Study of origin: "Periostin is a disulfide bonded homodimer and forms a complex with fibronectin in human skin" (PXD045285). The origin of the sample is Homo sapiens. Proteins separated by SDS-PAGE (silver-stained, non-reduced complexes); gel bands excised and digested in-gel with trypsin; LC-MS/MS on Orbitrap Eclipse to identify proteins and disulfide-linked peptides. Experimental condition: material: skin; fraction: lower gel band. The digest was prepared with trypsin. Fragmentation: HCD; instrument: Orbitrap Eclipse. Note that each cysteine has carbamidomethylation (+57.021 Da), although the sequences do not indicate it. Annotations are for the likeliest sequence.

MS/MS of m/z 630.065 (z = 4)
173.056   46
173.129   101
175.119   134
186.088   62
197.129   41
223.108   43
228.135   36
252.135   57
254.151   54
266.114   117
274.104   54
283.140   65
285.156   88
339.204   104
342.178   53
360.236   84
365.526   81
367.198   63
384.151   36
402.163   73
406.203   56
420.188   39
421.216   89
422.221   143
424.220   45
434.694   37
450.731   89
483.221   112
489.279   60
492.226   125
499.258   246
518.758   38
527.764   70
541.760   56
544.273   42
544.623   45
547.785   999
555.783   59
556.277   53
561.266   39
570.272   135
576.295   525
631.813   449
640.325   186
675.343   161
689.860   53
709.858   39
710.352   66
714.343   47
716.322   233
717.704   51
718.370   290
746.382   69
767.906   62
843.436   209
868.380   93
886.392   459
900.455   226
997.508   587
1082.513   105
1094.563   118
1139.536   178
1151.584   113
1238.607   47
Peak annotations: 175.119 is y1, 360.236 is y3, 489.279 is y4, 675.343 is y6, 746.382 is y7, 843.436 is y8, 422.221 is y8(2+), 900.455 is y9, 450.731 is y9(2+), 997.508 is y10, 499.258 is y10(2+), 1094.563 is y11, 547.785 is y11(2+), 365.526 is y11(3+), 1151.584 is y12, 576.295 is y12(2+), 640.325 is y13(2+), 689.860 is y14(2+), 718.370 is y15(2+), 767.906 is y16(2+), 544.623 is y17(3+), 173.056 is b2, 274.104 is b3, 402.163 is b5, 716.322 is b8, 886.392 is b10, 492.226 is b11(2+), 1082.513 is b12, 541.760 is b12(2+), 1139.536 is b13, 570.272 is b13(2+), 1238.607 is b14, 631.813 is y13-NH3(2+), 709.858 is y15-NH3(2+), 384.151 is b5-H2O, 868.380 is b10-H2O, 434.694 is b10-H2O(2+), 483.221 is b11-H2O(2+), 561.266 is b13-H2O(2+), 186.088 is QG internal, 197.129 is PV internal, 228.135 is VQ internal, 252.135 is GPP internal, 254.151 is GPV internal, 283.140 is QGP internal, 285.156 is GVQ internal, 342.178 is GVQG internal, 367.198 is P(ox)GPV internal, 424.220 is P(ox)GPVG internal
Ranked matches:
* GDTGAKGEP(ox)GPVGVQGPPGPAGEEGKR (75%)
* none of these (25%)
Neutral mass: 2516.231 Da